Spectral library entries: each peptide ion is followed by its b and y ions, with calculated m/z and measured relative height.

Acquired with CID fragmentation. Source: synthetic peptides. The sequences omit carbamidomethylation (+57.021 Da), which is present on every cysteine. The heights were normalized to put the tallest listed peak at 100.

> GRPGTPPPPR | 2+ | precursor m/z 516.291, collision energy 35
175.1190 3.3 (y1)
214.1299 21.4 (b2)
235.1295 0.1 (b5^2)
272.1717 1.7 (y2)
282.1686 7.1 (y5^2)
283.6559 3.6 (b6^2)
311.1826 0.8 (b3)
332.1823 14.8 (b7^2)
332.6925 14.8 (y6^2)
361.2032 0.2 (y7^2)
368.2041 1.3 (b4)
369.2245 4.9 (y3)
380.7086 7.6 (b8^2)
409.7296 6.7 (y8^2)
429.2350 1.3 (b9^2)
466.2773 9.2 (y4)
469.2518 13.5 (b5)
487.7802 3.0 (y9^2)
563.3300 42.8 (y5)
566.3045 2.3 (b6)
663.3573 6.1 (b7)
664.3777 5.2 (y6)
721.3992 3.2 (y7)
760.4100 2.4 (b8)
818.4519 100.0 (y8)
857.4628 6.5 (b9)

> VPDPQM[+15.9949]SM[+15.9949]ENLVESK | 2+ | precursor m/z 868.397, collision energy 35
312.1554 6.5 (b3)
363.1874 11.2 (y3)
409.2082 0.2 (b4)
409.7163 0.2 (y7^2)
462.2558 11.7 (y4)
483.2340 0.2 (y8^2)
526.7501 0.3 (y9^2)
537.2667 4.6 (b5)
575.3399 5.1 (y5)
664.2971 2.5 (y11^2)
684.3021 5.9 (b6)
689.3828 11.0 (y6)
712.8234 100.0 (y12^2)
770.3369 14.5 (y13^2)
771.3342 2.3 (b7)
818.8633 40.0 (y14^2)
918.3696 3.1 (b8)
965.4608 4.6 (y8)
1047.4121 6.8 (b9)
1052.4928 14.8 (y9)
1161.4551 7.6 (b10)
1199.5282 9.7 (y10)
1274.5392 9.6 (b11)
1327.5868 1.0 (y11)
1373.6075 15.4 (b12)
1424.6396 15.9 (y12)
1502.6501 15.1 (b13)
1539.6665 6.7 (y13)
1589.6821 1.4 (b14)
1636.7194 0.1 (y14)

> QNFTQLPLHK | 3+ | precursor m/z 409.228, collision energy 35
142.5895 0.1 (y2^2)
147.1128 3.5 (y1)
199.1315 0.6 (y3^2)
243.1088 4.8 (b2)
247.6579 33.8 (y4^2)
284.1717 1.9 (y2)
304.2000 28.1 (y5^2)
368.2292 41.5 (y6^2)
390.1772 3.1 (b3)
397.2558 8.4 (y3)
418.7531 63.6 (y7^2)
491.2249 3.6 (b4)
492.2873 100.0 (y8^2)
494.3085 83.9 (y4)
540.2853 6.1 (b9^2)
549.3087 14.1 (y9^2)
607.3926 14.7 (y5)
619.2834 25.5 (b5)
732.3675 3.0 (b6)
735.4512 1.2 (y6)
836.4988 0.3 (y7)